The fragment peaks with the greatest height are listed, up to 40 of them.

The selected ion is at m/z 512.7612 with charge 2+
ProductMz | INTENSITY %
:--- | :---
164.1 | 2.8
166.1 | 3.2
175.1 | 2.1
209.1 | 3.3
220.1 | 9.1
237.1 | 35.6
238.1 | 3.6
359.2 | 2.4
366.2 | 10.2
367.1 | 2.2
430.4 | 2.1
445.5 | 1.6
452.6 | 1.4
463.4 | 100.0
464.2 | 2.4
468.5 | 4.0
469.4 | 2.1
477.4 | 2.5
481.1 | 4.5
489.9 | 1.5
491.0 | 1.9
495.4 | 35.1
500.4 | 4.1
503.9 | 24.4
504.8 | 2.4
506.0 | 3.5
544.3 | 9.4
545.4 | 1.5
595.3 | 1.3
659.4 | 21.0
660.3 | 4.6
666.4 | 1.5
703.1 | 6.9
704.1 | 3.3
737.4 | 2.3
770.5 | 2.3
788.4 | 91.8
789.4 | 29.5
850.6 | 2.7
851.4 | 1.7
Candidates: {"VHEDNAAIR": "99%"}
Chemical formula: C42H69N15O15; Theoretical neutral mass: 1023.5098 Da; Specificity: one end was not made by the enzyme; Order not fixed by the main ion series: none
Interpreted peaks:
y(8)++	463.4
y(7)	788.4
b(2)	237.1
y(7) isotope	789.4
p-H2O++	503.9
y(6)	659.4
b(3)	366.2
y(5)	544.3
b(2)-NH3	220.1
y(6) isotope	660.3
b(4)	481.1
a(2)	209.1
b(8)	850.6
y(3)	359.2
b(7)	737.4
y(7)-H2O	770.5
b(3) isotope	367.1
y(1)	175.1
y(4)	430.4
b(8) isotope	851.4
y(5) isotope	545.4
b(6)	666.4
b(5)	595.3

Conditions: The sample was sourced from Bacillus subtilis subsp. subtilis str. 168. Conditions of this sample: strain: 168 trp+; material: cells (intracellular proteins); extract: Lys-C digest; method: LTQ Orbitrap Elite, CID. How were the ions fragmented? By CID. Fragments were measured at unit resolution, so match them within 0.5 m/z.